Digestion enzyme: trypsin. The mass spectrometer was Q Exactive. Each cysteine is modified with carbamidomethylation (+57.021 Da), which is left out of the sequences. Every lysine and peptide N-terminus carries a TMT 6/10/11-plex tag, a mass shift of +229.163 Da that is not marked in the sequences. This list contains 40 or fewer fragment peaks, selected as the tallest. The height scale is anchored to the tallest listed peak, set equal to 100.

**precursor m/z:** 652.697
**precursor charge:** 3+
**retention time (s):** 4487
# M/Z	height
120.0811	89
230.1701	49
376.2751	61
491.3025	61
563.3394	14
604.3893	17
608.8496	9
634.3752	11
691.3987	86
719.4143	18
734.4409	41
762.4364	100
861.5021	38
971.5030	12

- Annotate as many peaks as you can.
  376.2751 (y1); 491.3025 (y2); 604.3893 (y3); 719.4143 (y4); 563.3394 (b3); 634.3752 (b4); 691.3987 (b5); 762.4364 (b6); 861.5021 (b7); 734.4409 (a6); 120.0811 (immonium F); 230.1701 (whole tag)

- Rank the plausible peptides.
  * YGLAGAVFTQDIDK, 99%